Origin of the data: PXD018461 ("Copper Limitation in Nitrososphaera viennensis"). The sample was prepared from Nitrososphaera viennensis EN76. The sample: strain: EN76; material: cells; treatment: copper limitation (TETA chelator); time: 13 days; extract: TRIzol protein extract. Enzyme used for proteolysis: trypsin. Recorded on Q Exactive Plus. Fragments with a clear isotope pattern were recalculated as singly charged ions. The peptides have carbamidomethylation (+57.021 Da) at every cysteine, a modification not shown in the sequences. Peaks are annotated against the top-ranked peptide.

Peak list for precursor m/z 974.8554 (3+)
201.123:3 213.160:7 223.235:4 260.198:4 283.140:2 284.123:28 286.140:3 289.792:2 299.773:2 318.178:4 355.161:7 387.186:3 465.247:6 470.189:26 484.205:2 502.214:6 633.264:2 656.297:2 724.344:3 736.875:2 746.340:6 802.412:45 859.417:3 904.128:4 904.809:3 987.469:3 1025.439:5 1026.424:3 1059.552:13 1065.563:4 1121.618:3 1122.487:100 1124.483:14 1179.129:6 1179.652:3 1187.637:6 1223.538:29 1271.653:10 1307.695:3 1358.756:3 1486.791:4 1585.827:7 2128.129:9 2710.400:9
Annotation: y2 +LK 260.198, y7 802.412, y10 +GSI 1059.552, y11 +K 1187.637, y14 +EGL 1486.791, y20 2128.129, y24(2+) 1271.653, y26 +PA 2710.400, b2 +VL 213.160, internal PQG 283.140, internal PAD 284.123, internal VEG 286.140, internal PADA 355.161, internal PADAD 470.189
Assignment: VLPADADINIDSIVEGLKGSIPQGMELK
Certainty: 0.90
Runners-up: none
Theoretical neutral mass: 2921.5420 Da | Mass error: +0.8 ppm | Intensity explained: 42% | Bonds covered: 8 of 27 | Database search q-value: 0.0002